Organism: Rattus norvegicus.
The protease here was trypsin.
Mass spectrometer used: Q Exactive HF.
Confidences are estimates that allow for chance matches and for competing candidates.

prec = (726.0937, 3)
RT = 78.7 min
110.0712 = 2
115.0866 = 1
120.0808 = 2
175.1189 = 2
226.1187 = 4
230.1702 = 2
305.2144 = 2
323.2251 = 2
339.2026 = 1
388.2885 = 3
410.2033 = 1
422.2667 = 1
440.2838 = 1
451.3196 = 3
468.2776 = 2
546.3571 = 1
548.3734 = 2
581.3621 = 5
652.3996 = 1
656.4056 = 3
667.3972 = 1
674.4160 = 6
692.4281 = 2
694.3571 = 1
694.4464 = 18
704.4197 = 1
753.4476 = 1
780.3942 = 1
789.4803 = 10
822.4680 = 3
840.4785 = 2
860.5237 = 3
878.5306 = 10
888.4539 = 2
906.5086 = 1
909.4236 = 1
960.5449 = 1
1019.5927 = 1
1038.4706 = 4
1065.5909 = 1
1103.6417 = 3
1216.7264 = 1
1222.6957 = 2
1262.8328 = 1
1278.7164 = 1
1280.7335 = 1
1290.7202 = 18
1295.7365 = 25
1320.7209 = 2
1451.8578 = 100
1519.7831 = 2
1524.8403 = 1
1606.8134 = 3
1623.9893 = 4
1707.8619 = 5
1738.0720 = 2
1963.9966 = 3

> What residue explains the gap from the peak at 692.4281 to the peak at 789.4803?
The step is 97.0522; proline (P) has residue mass 97.0528 and matches it.

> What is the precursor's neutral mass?
(m/z − 1.00728) × 3 = 2175.259 Da.

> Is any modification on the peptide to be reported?
Yes, record a TMTpro tag on the N-terminus and a TMTpro tag on K14.

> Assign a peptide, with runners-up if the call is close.
(+304.21)-YLLPSPQLGNPGSK(+304.21)P
Probability correct: 99%

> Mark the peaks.
305.2144 is cleaved tag, 339.2026 is PQL internal, 410.2033 is PSPQ internal, 440.2838 is a1, 468.2776 is b1, 548.3734 is y2, 581.3621 is b2, 674.4160 is y4-H2O, 692.4281 is y4, 694.4464 is b3, 789.4803 is y5, 860.5237 is b5-H2O, 878.5306 is b5, 960.5449 is y7, 1103.6417 is b7, 1216.7264 is b8, 1280.7335 is y10-H2O, 1524.8403 is b12-NH3

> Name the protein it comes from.
Dephospho-CoA kinase domain-containing protein (Dcakd, Q6AY55), residues 226 to 240.

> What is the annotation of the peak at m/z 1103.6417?
The identity of the m/z 1103.6417 peak is b7: the first 7 residues (YLLPSPQ), charge 1+.

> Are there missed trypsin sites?
The peptide contains none.

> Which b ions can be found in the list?
b1, b2, b3, b5, b7 and b8.